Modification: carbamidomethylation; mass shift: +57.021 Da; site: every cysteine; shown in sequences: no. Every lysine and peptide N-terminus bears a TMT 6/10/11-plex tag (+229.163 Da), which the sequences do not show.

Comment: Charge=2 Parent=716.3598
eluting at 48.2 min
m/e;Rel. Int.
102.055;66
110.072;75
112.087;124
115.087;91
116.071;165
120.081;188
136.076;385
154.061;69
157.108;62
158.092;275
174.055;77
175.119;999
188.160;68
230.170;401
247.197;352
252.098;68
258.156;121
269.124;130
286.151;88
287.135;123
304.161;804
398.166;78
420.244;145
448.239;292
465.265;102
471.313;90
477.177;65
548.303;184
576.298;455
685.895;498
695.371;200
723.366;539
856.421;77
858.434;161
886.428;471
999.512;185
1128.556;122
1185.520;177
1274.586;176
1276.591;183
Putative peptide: W(+31.99)QFYLEER 0.90
Mods: dioxidation on W1
Chemical formula: C64[13C]4H95N14[15N]O19
Precursor mass error: +1.2 ppm
Intensity explained: 71%
Bonds covered: 7 of 7
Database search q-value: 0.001
Stretches of unproven order: none
Peak identities:
102.055: imm(E)
112.087: imm(R-NH3)
120.081: imm(F)
136.076: imm(Y)
157.108: y1-H2O
158.092: y1-NH3
175.119: y1
230.170: tag ion
286.151: y2-H2O
287.135: y2-NH3
304.161: y2
420.244: a1
448.239: b1
548.303: a2
576.298: b2
695.371: a3
723.366: b3
856.421: y6
858.434: a4
886.428: b4
999.512: b5
1128.556: b6

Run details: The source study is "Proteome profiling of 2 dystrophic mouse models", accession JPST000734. In terms of species, the sample is from Mus musculus. The sample: strain: C57BL/6 background; material: tibialis anterior muscle; health: mixed: healthy and Duchenne muscular dystrophy models; multiplexed genotypes: wild type, mdx, mdx52 (3 mice each); fraction: IEF fraction 55. The protease here was trypsin. Spectra from Q Exactive, fragmentation method HCD.